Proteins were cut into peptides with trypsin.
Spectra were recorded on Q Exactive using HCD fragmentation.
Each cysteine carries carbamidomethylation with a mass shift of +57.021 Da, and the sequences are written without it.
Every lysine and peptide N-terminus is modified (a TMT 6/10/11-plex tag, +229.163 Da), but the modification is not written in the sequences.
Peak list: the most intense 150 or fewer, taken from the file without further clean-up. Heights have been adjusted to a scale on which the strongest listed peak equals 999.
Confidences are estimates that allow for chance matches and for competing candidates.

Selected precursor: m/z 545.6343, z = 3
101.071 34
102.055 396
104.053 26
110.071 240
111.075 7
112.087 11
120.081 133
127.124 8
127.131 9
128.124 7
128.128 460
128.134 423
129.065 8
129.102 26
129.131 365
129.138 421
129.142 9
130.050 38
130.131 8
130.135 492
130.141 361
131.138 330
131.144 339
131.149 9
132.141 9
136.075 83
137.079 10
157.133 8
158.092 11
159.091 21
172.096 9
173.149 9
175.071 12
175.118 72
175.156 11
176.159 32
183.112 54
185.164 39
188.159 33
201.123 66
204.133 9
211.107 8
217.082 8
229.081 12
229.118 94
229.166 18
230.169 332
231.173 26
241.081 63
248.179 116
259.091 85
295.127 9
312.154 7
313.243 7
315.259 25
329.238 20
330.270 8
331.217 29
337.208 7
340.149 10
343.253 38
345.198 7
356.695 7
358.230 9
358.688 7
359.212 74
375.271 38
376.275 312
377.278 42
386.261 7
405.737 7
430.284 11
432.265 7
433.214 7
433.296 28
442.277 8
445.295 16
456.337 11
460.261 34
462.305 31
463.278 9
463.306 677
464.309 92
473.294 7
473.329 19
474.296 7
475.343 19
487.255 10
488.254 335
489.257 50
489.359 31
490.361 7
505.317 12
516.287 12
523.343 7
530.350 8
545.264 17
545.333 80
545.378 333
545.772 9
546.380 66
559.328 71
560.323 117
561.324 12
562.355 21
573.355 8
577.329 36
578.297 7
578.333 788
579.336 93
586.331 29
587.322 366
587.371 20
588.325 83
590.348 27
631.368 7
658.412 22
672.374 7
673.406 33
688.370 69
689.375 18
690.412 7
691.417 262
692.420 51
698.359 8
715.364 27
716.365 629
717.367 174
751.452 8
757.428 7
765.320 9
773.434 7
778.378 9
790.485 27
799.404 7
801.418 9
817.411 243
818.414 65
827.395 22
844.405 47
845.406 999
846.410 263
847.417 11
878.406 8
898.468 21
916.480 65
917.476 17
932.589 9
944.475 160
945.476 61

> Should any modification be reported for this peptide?
The answer is no.

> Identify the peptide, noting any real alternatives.
EEVEEVLDSK
How sure: 99%

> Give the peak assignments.
- immonium E, 102.055
- reporter ion, 127.124
- reporter ion, 127.131
- reporter ion, 128.124
- reporter ion, 128.128
- reporter ion, 128.134
- reporter ion, 129.131
- reporter ion, 129.138
- reporter ion, 129.142
- reporter ion, 130.131
- reporter ion, 130.135
- reporter ion, 130.141
- reporter ion, 131.138
- reporter ion, 131.144
- reporter ion, 131.149
- reporter ion M+1, 132.141
- EV-CO internal, 201.123
- EV-H2O internal, 211.107
- EV internal, 229.118
- tag ion, 230.169
- tag ion M+1, 231.173
- EE-H2O internal, 241.081
- EE internal, 259.091
- a1, 331.217
- y4-H2O 2+, 337.208
- b1, 359.212
- y1, 376.275
- y1 M+1, 377.278
- y2-H2O, 445.295
- y2, 463.306
- y2 M+1, 464.309
- b2, 488.254
- b2 M+1, 489.257
- a3, 559.328
- y3-H2O, 560.323
- y3-H2O M+1, 561.324
- y3, 578.333
- y3 M+1, 579.336
- b3, 587.322
- b3 M+1, 588.325
- y4-H2O, 673.406
- a4, 688.370
- a4 M+1, 689.375
- y4, 691.417
- y4 M+1, 692.420
- b4-H2O, 698.359
- b4, 716.365
- b4 M+1, 717.367
- y5, 790.485
- a5, 817.411
- a5 M+1, 818.414
- b5-H2O, 827.395
- b5, 845.406
- b5 M+1, 846.410
- b5 M+2, 847.417
- a6, 916.480
- a6 M+1, 917.476
- b6, 944.475
- b6 M+1, 945.476

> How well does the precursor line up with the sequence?
The calculated m/z comes out at 545.6345, for an error of -0.3 ppm.